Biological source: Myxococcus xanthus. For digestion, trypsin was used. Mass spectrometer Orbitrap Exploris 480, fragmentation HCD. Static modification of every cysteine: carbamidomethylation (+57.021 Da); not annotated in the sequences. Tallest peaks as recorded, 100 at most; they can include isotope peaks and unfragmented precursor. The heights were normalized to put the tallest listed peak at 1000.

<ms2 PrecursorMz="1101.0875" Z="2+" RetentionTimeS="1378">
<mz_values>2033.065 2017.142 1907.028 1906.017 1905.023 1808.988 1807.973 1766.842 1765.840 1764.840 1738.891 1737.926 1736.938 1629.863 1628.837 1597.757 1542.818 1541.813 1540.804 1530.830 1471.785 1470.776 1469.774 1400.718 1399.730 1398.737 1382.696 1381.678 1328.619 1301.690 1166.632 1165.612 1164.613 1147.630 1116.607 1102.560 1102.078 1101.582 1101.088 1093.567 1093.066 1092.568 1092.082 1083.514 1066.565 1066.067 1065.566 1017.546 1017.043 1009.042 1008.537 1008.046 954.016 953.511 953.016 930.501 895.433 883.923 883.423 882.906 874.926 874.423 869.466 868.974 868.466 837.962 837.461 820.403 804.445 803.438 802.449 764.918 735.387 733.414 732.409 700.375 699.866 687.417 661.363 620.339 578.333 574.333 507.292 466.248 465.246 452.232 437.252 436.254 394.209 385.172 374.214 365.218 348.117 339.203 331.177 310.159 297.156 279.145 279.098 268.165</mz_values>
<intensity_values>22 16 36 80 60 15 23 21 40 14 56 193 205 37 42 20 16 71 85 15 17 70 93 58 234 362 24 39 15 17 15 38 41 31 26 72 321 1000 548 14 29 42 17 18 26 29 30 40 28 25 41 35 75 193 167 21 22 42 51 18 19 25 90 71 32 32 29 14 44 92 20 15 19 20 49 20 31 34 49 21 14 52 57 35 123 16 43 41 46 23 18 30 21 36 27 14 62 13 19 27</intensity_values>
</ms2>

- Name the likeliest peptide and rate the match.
    APQPAPVAAPGQSVQDISLQAR [0.98]

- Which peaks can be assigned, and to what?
  1101.582 prec^2 M+1; 1101.088 prec^2; 1398.737 y13; 1102.078 prec^2 M+2; 1399.730 y13 M+1; 1736.938 y17; 953.511 y19^2 M+1; 953.016 y19^2; 465.246 b5; 1469.774 y14; 803.438 b9; 1540.804 y15; 1906.017 y19 M+1; 954.016 y19^2 M+2; 868.974 y17^2; 1541.813 y15 M+1; 1470.776 y14 M+1; 297.156 b3; 1905.023 y19; 507.292 int PAPVAA; 574.333 y5; 661.363 b7; 732.409 b8; 394.209 b4; 804.445 b9 M+1; 437.252 a5; 1092.568 prec-NH3^2; 436.254 int PAPVA; 1017.546 y20^2 M+1; 339.203 int APVA; 1907.028 y19 M+2; 1008.046 y20-H2O^2; 466.248 b5 M+1; 687.417 y6; 699.866 y13^2; 365.218 int PAPV; 1065.566 y21^2; 1066.067 y21^2 M+1; 1093.066 prec-NH3^2 M+1; 1017.043 y20^2; 268.165 int APV; 1116.607 y10; 1066.565 y21^2 M+2; 1807.973 y18; 2033.065 y20; 930.501 y8; 802.449 y7; 733.414 b8 M+1; 735.387 y14^2; 374.214 y3; 1471.785 y14 M+2; 1092.082 prec-H2O^2; 1301.690 y12; 1542.818 y15 M+2; 1808.988 y18 M+1; 1093.567 prec-NH3^2 M+2; 279.145 b3-H2O

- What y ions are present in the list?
  y3, y5, y6, y7, y8, y10, y12, y13, y14, y15, y17, y18, y19, y20 and y21.

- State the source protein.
  oxoglutarate dehydrogenase (succinyl-transferring) (sucA, Q1CZK3), residues 80 to 101.